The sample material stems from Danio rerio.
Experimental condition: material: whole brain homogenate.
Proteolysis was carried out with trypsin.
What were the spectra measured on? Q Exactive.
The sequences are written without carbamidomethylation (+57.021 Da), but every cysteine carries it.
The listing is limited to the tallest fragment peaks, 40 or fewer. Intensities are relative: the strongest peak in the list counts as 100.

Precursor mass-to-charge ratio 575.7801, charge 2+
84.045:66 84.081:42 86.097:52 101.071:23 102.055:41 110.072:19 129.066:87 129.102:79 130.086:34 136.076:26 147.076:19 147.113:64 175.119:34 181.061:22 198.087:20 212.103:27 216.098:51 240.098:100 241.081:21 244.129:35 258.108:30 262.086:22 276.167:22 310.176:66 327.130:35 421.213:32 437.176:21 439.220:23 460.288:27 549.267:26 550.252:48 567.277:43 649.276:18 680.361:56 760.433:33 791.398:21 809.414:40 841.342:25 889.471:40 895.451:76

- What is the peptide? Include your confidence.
  * NM(+15.99)ENSVAITR (99%)

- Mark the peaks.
  175.119 = y1, 276.167 = y2, 460.288 = y4, 760.433 = y7, 889.471 = y8, 262.086 = b2, 198.087 = b2-CH4SO, 327.130 = b3-CH4SO, 84.045 = immonium E-H2O, 86.097 = immonium L/I, 102.055 = immonium E

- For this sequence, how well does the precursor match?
  From the calculated m/z, 575.7797, an error of +0.7 ppm follows.